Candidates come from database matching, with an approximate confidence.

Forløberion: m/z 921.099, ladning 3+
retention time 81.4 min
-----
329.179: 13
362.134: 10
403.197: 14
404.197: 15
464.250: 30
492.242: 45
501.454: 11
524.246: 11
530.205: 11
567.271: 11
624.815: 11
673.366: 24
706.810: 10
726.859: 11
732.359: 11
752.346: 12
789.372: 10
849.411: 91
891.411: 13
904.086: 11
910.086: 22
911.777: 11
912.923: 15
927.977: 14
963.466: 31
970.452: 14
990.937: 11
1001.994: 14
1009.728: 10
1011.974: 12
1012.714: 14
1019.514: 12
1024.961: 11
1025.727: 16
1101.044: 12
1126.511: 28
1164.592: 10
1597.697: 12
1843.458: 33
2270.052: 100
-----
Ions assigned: b4-H2O = 403.197 | a5 = 464.250 | b5 = 492.242 | y4 = 524.246 | y10-H2O++ = 567.271 | y6 = 752.346 | y7 = 849.411 | y8 = 963.466 | y19-H2O++ = 1126.511 | b11 = 1164.592 | y13 = 1597.697 | y19 = 2270.052
Proposed sequence: GLSYAPYADLIWMETSNPDLDYAR (0.90)
Explained intensity: 51% | Cleavages seen: 6 of 23 | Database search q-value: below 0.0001 | Precursor neutral mass: 2760.275 Da | Residues the ladder does not order: G1-A5, P6-I11, W12-S16, D19-L20, D21-R24

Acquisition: Species: Flavobacterium johnsoniae. Experimental condition: medium: CYE medium. Peptides were generated by digestion with trypsin. Data were collected on timsTOF Pro.